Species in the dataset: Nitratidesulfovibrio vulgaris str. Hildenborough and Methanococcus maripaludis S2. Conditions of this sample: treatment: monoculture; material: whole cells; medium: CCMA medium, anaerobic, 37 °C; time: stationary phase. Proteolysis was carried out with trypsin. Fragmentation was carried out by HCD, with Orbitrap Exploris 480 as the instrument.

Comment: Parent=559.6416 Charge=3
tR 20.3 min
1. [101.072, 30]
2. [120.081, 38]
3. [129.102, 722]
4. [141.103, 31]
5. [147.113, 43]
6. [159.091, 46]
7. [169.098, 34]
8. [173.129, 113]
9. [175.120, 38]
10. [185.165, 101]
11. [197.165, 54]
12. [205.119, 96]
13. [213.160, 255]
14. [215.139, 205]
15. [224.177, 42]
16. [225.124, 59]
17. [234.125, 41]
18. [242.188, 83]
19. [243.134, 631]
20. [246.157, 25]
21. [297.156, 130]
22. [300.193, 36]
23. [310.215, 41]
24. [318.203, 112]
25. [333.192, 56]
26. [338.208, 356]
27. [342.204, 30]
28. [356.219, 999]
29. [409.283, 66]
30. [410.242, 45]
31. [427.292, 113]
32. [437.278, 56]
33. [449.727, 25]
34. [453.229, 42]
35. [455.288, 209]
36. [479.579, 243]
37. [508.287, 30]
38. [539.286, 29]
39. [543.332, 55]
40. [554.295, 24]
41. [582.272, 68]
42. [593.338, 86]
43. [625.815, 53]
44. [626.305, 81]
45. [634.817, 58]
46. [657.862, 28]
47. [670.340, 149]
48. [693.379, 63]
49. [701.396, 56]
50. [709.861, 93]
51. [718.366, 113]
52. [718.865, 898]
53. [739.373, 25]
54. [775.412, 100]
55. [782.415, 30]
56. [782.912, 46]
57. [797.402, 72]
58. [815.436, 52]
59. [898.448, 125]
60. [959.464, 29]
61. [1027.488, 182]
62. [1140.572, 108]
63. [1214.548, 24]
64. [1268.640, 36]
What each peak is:
mz,ion
120.081,immonium F
129.102,y(1)-H2O
147.113,y(1)
159.091,immonium W
224.177,b(2)-H2O
242.188,b(2)
333.192,y(2)
543.332,y(4)
701.396,y(6)
709.861,y(12)-NH3(2+)
718.366,y(12)(2+)
782.415,y(13)(2+)
782.912,y(13)(2+) isotope
815.436,y(7)
Match: LKEESFKNSAPIWK, probability 0.90
PTMs: none; Molecular formula: C78H121N19O22; Calculated mass: 1675.8934 Da; Precursor error: +5.7 ppm; Matched intensity: 19%; Backbone bonds with an ion: 7 of 13; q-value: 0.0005; Source protein: Large ribosomal subunit protein eL18 (rpl18e, Q6LXM7); Protein's organism: Methanococcus maripaludis; Precursor neutral mass: 1675.903 Da
Apparently also in the isolation window: KLPAQIETSKEFMR/3 at m/z 559.97, with y(1) 175.120, y(3) 453.229, y(4) 582.272, y(6) 797.402, y(7) 898.448, y(8) 1027.488, y(9) 1140.572, y(10) 1268.640